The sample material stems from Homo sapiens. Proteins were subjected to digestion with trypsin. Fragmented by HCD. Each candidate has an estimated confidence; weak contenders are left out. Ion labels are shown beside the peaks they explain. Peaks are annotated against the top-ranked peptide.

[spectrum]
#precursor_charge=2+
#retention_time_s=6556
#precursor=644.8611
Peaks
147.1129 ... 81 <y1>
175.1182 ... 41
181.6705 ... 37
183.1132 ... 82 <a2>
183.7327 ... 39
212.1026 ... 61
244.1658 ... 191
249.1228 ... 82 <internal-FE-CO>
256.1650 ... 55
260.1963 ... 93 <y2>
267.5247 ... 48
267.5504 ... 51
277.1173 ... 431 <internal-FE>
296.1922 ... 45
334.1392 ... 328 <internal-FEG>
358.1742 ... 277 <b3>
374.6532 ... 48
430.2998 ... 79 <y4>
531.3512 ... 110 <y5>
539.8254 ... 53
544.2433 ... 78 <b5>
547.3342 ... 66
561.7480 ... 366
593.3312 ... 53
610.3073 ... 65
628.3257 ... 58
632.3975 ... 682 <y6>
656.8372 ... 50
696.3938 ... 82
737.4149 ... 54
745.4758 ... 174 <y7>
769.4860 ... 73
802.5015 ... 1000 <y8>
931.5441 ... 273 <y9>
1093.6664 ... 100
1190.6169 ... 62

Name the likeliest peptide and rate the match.
[Gln->pyro-Glu]-QVFEGLTTGLLK
ID confidence: high, 99%
Alternative assignments: nothing close